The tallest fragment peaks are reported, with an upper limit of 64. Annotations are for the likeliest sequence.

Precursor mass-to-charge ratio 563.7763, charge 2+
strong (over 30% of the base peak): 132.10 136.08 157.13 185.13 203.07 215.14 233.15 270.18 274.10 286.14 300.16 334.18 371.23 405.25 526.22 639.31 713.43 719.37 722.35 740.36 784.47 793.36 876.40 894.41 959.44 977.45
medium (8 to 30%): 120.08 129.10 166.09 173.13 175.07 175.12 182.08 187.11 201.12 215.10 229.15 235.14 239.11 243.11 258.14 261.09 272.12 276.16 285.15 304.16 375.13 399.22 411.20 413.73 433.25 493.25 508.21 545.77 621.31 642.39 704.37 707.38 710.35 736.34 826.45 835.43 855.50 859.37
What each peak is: 215.14 (y2 +PV), 740.36 (y7), 203.07 (b2 +SD), 274.10 (b3 +A), 304.16 (y6-H2O²⁺), 722.35 (y7-H2O), 835.43 (y8-H2O), 793.36 (b8-H2O), 894.41 (b9-H2O), 175.07 (a2), 300.16 (int DAL), 411.20 (int ATHT)
Top hit: SDALDATHTPV (prob. 50%)
Observed mass: 1125.538 Da

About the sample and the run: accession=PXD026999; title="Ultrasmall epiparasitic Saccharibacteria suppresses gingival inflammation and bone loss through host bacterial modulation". The sample derives from Schaalia odontolytica. The study asks how association with the ultrasmall epibiont Saccharibacteria (TM7) changes its host bacterium Schaalia odontolytica XH001 and its ability to induce periodontal inflammation. Cell wall proteomes of XH001 cultures with and without the TM7 epibiont (5 biological replicates each) were compared by nanoLC-MS/MS. Peptides were produced with trypsin as the protease. Instrument | Orbitrap Fusion.